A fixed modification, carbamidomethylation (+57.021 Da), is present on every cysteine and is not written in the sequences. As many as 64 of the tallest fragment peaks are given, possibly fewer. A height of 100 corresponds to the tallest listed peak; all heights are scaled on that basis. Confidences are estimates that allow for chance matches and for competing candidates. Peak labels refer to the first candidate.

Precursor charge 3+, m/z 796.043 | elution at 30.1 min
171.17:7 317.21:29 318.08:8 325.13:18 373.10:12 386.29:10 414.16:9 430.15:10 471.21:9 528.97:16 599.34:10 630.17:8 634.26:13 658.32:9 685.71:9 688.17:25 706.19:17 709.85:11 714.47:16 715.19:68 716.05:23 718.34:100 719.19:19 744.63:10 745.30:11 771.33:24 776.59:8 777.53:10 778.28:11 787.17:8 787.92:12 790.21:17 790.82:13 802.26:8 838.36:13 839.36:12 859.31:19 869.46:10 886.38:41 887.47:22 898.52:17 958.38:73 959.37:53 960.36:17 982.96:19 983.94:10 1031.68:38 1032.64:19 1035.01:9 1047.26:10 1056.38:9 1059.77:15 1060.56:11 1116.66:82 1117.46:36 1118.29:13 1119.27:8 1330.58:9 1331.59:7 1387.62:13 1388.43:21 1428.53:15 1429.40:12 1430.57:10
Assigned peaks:
- y3, 317.21
- b4, 325.13
- y8²⁺, 386.29
- y4, 414.16
- y5, 471.21
- y11²⁺ or y17³⁺, 528.97
- y6, 599.34
- y13²⁺, 630.17
- y14²⁺, 658.32
- y22³⁺, 688.17
- y7, 714.47
- y15²⁺, 715.19
- y8, 771.33
- parent-H2O³⁺, 790.21
- b9, 802.26
- b10, 859.31
- y9-NH3, 869.46
- y9, 886.38
- y9 iso1, 887.47
- b11 or b21²⁺, 958.38
- y21²⁺, 982.96
- y22²⁺, 1031.68
- y11, 1056.38
- y24²⁺, 1116.66
- b15, 1330.58
- b15 iso1, 1331.59
- b16, 1387.62
- y15, 1428.53
- y15 iso1, 1429.40
Rank 1: GPP[Oxidation]GPP[Oxidation]GPP[Oxidation]GVP[Oxidation]GSDGIDGDKGPP[Oxidation]GK
How sure: uncertain, 55%
Could also be: GPP[Oxidation]GPP[Oxidation]GP[Oxidation]PGVP[Oxidation]GSDGIDGDKGPP[Oxidation]GK (outside chance, 5%)
Positional isomers that this scan does not fully resolve.
Measured neutral mass: 2385.107 Da

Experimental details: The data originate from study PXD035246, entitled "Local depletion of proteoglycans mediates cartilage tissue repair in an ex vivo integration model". The biological material was derived from Sus scrofa domesticus. Porcine articular cartilage explants were injured (cut) or left uninjured and cultured to study how damaged cartilage surfaces integrate. Newly synthesized proteins were labelled by pulsed SILAC (heavy arginine and lysine for 7 days after a light pre-culture) and the integration tissue was analysed by proteomics. The proteins were cleaved with trypsin. Acquired on Orbitrap Fusion Lumos with HCD. MS2 resolution: low (0.5 m/z tolerance).